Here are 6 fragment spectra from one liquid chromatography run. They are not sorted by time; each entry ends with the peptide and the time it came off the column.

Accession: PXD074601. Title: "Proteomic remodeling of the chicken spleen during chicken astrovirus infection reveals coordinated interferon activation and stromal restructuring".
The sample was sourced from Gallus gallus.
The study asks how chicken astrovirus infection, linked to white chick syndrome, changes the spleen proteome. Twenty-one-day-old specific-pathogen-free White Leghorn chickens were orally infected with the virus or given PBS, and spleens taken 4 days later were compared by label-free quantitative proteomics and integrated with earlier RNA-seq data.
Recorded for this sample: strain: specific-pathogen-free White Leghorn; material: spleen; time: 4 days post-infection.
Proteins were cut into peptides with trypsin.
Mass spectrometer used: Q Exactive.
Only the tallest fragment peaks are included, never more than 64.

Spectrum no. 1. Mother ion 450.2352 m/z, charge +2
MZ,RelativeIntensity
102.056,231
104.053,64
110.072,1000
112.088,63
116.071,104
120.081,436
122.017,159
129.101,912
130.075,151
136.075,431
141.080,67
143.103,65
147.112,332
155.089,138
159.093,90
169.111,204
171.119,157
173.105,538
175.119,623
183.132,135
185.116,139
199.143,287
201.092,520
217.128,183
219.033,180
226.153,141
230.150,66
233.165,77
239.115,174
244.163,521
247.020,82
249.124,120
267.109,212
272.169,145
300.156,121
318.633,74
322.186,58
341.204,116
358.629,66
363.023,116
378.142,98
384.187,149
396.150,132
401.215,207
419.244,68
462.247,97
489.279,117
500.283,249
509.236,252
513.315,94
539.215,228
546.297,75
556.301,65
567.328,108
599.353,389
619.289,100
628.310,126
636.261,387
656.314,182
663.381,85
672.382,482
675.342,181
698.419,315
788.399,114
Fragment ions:
* 110.07 = imm(H)
* 129.10 = y1-H2O
* 244.16 = y2
* 120.08 = imm(F)
* 147.11 = y1
* 509.24 = b4
* 102.06 = imm(E)
* 267.11 = b2
* 656.31 = b5
* 239.12 = a2
* 226.15 = y2-H2O
* 396.15 = b3
* 628.31 = a5
* 378.14 = b3-H2O
Proposed peptide: HEELFPK
Conf.: very high
RT: 38.2 min

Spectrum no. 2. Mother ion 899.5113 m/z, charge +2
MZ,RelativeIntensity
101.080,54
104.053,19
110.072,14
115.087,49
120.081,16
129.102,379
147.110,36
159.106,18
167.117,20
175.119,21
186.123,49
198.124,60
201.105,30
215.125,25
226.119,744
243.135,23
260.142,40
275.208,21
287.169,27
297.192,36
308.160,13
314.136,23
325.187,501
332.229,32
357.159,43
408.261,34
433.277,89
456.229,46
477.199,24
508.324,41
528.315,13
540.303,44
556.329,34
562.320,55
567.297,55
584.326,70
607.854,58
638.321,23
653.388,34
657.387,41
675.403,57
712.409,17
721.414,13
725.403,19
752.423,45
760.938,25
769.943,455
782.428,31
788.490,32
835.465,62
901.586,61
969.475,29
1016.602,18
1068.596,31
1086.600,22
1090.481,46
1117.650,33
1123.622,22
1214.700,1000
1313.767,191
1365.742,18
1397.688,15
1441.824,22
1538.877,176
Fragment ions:
* 1214.70 = y11
* 226.12 = internal PQ
* 325.19 = internal PQV
* 769.94 = y14 2+
* 129.10 = y1-H2O
* 1313.77 = y12
* 1538.88 = y14
* 433.28 = y4
* 584.33 = b5
* 835.47 = y15 2+
* 198.12 = internal PQ-CO
* 607.85 = y11 2+
* 675.40 = y6
* 562.32 = y5
* 567.30 = b5-NH3
* 186.12 = internal GK
* 456.23 = internal MPQV
* 540.30 = internal PTDLL
* 357.16 = internal MPQ
* 657.39 = y12 2+
* 260.14 = b2
* 147.11 = y1
* 653.39 = internal PTDLLL
* 556.33 = a5
* 1117.65 = y10
* 788.49 = y7
* 332.23 = y3
* 782.43 = b7
* 287.17 = internal TGK
* 760.94 = y14-H2O 2+
* 314.14 = internal PTD
* 243.14 = internal LE
* 1441.82 = y13
* 1123.62 = b10
* 275.21 = y2
* 104.05 = imm(M)
* 1365.74 = b12
* 1016.60 = y9
* 712.41 = y13-H2O 2+
* 721.41 = y13 2+
Proposed peptide: KMPQVPTDLLLETGKK
Conf.: very high
RT: 93.2 min

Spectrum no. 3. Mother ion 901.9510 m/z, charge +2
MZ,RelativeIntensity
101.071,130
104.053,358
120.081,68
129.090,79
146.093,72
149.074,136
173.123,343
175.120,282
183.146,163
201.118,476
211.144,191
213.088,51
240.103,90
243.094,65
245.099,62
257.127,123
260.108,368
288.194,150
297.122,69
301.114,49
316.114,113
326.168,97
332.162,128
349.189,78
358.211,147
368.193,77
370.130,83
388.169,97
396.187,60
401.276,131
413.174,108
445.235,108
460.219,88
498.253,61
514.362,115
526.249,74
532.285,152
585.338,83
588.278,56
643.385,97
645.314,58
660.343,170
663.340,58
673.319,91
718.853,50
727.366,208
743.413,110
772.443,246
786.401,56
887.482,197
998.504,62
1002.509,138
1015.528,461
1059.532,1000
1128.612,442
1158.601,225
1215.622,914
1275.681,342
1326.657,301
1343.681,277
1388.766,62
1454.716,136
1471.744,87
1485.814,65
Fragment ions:
* 1059.53 = y9
* 1215.62 = y11
* 260.11 = internal MQ
* 104.05 = imm(M)
* 1326.66 = y12-NH3
* 175.12 = y1
* 1343.68 = y12
* 772.44 = y6
* 1158.60 = y10
* 727.37 = y13-H2O 2+
* 887.48 = y7
* 1002.51 = y8
* 1454.72 = y13-NH3
* 101.07 = imm(Q)
* 332.16 = b3
* 514.36 = y4
* 460.22 = b4
* 1471.74 = y13
* 663.34 = y12-H2O 2+
* 645.31 = b6
* 588.28 = b5
Proposed peptide: SLMQQGVGDDEELLLR
Conf.: very high
Probably co-isolated: AEDPLFLNQLQSGVNR, charge 2, m/z 900.97; its peaks: b3 316.11, b5 526.25, y5 532.29, y6 660.34, b6 673.32, b7 786.40, y9 1015.53, y10 1128.61, y11 1275.68, y12 1388.77, y13 1485.81
RT: 115.1 min

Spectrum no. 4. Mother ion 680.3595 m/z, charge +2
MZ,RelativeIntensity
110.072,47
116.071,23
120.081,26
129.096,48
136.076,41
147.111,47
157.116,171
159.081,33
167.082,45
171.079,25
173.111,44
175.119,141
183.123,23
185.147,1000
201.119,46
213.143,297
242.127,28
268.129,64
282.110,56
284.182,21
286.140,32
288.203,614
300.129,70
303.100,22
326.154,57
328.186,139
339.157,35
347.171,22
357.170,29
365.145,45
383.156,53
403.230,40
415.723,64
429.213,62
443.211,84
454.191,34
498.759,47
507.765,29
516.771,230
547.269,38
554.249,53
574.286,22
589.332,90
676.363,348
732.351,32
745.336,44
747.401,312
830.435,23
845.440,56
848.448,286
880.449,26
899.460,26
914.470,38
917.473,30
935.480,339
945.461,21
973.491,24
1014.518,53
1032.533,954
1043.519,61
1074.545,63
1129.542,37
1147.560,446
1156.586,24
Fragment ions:
* 1032.53 = y10
* 288.20 = y2
* 1147.56 = y11
* 676.36 = y6
* 935.48 = y9
* 747.40 = y7
* 848.45 = y8
* 516.77 = y10 2+
* 175.12 = y1
* 328.19 = b3
* 589.33 = y5
* 415.72 = y8-H2O 2+
* 268.13 = internal PST-H2O
* 1014.52 = y10-H2O
* 403.23 = y3
* 1129.54 = y11-H2O
* 286.14 = internal PST
* 917.47 = y9-H2O
* 507.77 = y10-H2O 2+
* 830.44 = y8-H2O
* 574.29 = y11 2+
Proposed peptide: VIDPSTASSVDLR
Conf.: very high
RT: 67.2 min

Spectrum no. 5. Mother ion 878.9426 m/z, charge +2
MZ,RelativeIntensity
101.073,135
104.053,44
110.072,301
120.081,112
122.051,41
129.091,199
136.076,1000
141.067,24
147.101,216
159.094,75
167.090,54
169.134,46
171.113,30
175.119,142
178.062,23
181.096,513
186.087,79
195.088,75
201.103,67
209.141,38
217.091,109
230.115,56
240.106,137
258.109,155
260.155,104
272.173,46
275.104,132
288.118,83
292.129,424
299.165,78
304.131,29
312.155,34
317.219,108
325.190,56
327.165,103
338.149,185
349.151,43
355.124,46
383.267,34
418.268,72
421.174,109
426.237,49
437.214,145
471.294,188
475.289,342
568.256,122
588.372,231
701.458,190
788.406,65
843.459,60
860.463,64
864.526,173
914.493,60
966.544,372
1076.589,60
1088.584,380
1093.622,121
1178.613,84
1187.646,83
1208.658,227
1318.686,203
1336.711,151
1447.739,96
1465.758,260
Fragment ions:
* 136.08 = imm(Y)
* 292.13 = b2
* 475.29 = y5
* 1465.76 = y13
* 588.37 = y6
* 1208.66 = y11
* 701.46 = y7
* 864.53 = y8
* 258.11 = internal QE
* 1336.71 = y12
* 275.10 = b2-NH3
* 1093.62 = y10
* 421.17 = b3
* 317.22 = y3
* 1447.74 = y13-H2O
* 418.27 = y4
* 788.41 = y14-H2O 2+
* 230.12 = internal QT
* 171.11 = internal LG
Proposed peptide: YQEQDQTYLLGTGLK
Conf.: very high
RT: 92.0 min

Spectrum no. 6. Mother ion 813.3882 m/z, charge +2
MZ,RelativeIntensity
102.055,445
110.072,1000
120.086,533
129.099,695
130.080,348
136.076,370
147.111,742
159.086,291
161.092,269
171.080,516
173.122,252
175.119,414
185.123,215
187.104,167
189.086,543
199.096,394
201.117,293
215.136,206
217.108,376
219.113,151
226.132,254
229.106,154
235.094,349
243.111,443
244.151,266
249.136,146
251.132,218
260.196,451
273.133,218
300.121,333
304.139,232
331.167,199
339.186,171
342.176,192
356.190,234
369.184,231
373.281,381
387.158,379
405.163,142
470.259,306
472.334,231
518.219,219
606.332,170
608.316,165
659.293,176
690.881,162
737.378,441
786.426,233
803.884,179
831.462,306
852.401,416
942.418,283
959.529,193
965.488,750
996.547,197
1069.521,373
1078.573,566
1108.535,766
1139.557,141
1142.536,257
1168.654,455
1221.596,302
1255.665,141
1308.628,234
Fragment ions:
* 1108.54 = y9
* 147.11 = y1
* 189.09 = b2
* 260.20 = y2
* 102.06 = imm(E)
* 373.28 = y3
* 387.16 = b4-H2O
* 300.12 = b3-H2O
* 831.46 = y7
* 1221.60 = y10
* 161.09 = a2
* 1308.63 = y11
* 959.53 = y8
* 405.16 = b4
Proposed peptide: TSESLC(+45.99)QNNMVILK
Conf.: very high
RT: 112.5 min